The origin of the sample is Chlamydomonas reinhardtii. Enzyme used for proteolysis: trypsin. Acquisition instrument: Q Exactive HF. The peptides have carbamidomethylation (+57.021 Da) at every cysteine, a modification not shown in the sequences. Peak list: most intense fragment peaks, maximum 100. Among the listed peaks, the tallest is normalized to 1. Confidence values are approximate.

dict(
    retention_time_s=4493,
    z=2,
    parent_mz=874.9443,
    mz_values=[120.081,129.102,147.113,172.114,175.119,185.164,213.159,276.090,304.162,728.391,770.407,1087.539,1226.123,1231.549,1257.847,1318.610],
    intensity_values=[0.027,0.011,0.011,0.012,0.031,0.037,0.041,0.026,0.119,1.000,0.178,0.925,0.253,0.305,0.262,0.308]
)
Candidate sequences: {"VLFASGSPFDPIVDER": 0.90}
PTMs: none
Calculated mass: 1747.8781 Da
Mass error: -2.3 ppm
Matched intensity: 61%
Cleavages seen: 5 of 15
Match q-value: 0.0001
Species: Chlamydomonas reinhardtii
Neutral mass: 1747.874 Da
Stretches of unproven order: V1-L2, F3-S7, P8-D10, P11-D14
Matched peaks:
* 120.081 = immonium F
* 175.119 = y1
* 185.164 = a2
* 213.159 = b2
* 304.162 = y2
* 728.391 = y6
* 1087.539 = y9